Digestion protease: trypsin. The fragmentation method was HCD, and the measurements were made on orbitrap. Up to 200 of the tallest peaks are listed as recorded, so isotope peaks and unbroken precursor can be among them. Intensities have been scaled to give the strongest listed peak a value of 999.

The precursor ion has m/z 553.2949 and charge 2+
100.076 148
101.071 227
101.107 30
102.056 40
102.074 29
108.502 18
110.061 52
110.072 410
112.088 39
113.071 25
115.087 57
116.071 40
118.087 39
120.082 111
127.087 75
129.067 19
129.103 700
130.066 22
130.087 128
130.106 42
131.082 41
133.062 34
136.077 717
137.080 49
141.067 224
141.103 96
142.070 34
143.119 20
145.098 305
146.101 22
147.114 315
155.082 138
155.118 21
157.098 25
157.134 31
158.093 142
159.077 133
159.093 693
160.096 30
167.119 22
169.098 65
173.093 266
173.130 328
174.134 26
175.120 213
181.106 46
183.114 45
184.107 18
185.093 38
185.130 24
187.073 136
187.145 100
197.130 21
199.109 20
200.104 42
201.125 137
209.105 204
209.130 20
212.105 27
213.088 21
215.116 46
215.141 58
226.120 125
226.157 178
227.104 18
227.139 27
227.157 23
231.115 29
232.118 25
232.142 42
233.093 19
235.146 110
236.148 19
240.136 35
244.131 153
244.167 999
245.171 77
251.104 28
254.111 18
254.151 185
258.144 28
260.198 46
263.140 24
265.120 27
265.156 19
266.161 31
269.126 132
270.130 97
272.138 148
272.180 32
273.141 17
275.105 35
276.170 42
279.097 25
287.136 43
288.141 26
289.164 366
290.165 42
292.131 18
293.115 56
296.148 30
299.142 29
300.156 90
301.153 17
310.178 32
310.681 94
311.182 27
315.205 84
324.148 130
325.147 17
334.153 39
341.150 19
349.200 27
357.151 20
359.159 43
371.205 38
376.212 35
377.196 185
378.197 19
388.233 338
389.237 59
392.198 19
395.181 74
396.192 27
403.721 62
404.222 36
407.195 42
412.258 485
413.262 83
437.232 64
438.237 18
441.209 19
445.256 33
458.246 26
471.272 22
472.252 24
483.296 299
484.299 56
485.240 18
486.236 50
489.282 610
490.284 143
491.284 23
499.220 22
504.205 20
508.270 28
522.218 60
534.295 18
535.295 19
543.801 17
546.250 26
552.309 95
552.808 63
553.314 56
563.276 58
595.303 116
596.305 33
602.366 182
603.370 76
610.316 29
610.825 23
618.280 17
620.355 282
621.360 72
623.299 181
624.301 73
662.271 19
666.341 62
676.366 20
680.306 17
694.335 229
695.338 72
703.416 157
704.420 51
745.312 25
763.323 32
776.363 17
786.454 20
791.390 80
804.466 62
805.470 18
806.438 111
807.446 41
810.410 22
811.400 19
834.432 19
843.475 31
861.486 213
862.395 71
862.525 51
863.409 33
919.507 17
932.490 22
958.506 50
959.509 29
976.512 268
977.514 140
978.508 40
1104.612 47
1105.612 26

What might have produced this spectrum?
  ADLWHAPAPK: secure, 99%

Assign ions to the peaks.
147.114: y1+, 244.167: y2+, 315.205: y3+, 412.258: y4+, 483.296: y5+, 620.355: y6+, 310.681: y6++, 806.438: y7+, 403.721: y7++, 187.073: b2+, 300.156: b3+, 486.236: b4+, 623.299: b5+, 694.335: b6+, 791.390: b7+, 129.103: y1-H2O+, 130.087: y1-NH3+, 226.157: y2-H2O+, 227.139: y2-NH3+, 159.077: a2+, 458.246: a4+, 595.303: a5+, 666.341: a6+, 240.136: APA internal, 377.196: HAPA internal, 437.232: LWH internal, 508.270: LWHA internal, 101.107: immonium K, 110.072: immonium H, 159.093: immonium W, 130.106: y1-H2O+ 13C, 160.096: immonium W 13C, 245.171: y2+ 13C, 311.182: y6++ 13C, 378.197: HAPA internal 13C, 404.222: y7++ 13C, 413.262: y4+ 13C, 438.237: LWH internal 13C, 484.299: y5+ 13C, 596.305: a5+ 13C, 621.360: y6+ 13C, 624.301: b5+ 13C, 695.338: b6+ 13C, 807.446: y7+ 13C

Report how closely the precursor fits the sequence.
The mass error is +3.3 ppm, as the calculated m/z is 553.2931.

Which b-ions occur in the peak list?
b2, b3, b4, b5, b6 and b7.

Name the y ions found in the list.
y1, y2, y3, y4, y5, y6 and y7.

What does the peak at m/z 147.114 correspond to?
m/z 147.114 corresponds to y1+, i.e. the last residue (K), charge 1+.